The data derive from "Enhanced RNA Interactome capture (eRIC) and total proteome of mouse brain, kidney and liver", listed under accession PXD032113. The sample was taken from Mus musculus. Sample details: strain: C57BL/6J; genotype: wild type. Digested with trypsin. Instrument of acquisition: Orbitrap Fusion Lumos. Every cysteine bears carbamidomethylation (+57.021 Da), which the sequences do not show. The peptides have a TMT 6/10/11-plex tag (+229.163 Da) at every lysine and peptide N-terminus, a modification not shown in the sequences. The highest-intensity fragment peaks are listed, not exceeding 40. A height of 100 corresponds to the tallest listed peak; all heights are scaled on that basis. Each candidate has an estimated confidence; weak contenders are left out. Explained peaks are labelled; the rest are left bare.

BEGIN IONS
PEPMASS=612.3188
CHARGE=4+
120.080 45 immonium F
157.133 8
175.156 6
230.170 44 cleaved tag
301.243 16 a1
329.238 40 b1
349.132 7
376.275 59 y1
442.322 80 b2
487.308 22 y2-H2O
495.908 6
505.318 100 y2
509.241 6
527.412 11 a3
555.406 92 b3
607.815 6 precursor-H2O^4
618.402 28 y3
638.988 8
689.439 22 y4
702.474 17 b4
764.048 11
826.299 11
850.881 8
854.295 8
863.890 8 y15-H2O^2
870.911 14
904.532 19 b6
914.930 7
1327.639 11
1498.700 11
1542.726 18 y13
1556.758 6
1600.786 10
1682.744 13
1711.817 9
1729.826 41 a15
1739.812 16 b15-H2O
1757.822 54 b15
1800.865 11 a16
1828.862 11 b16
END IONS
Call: VLLFSDGNSQGATAEAIEK, carrying a calcium ion in place of two protons (+37.947 Da) at an undetermined site (90%)
Source protein: Collagen alpha-1(VI) chain (Col6a1, Q04857); Residues: 936-954